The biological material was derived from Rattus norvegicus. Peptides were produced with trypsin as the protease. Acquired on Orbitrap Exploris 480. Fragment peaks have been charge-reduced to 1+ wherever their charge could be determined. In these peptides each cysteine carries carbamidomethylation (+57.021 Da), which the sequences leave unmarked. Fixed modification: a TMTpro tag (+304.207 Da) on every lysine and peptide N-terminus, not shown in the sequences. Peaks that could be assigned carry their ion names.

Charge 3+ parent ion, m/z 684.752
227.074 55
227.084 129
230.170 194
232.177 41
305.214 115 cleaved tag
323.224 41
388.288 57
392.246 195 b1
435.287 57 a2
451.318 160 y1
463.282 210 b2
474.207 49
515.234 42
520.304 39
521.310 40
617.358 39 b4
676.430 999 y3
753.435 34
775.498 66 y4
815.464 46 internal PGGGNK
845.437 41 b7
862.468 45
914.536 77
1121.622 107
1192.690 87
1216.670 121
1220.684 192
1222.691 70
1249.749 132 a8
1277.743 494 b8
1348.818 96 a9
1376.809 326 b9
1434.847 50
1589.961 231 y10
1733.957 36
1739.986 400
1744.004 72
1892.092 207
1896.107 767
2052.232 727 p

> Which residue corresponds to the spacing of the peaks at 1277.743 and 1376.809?
For a gap of 99.066, the match is valine (V), with residue mass 99.068.

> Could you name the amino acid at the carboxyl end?
It is lysine (K).

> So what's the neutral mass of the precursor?
2051.234 Da, which is the difference m/z − 1.00728 multiplied by 3.

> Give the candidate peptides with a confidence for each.
SAPGGGNKVPQK
Estimated confidence: 99%
Alternatives: none

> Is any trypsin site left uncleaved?
missed=1; after K8.

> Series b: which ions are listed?
b1, b2, b4, b7, b8 and b9.

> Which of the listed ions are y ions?
y1, y3, y4 and y10.

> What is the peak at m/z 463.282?
m/z 463.282 is identified as b2, representing the first 2 residues (SA), charge 1+.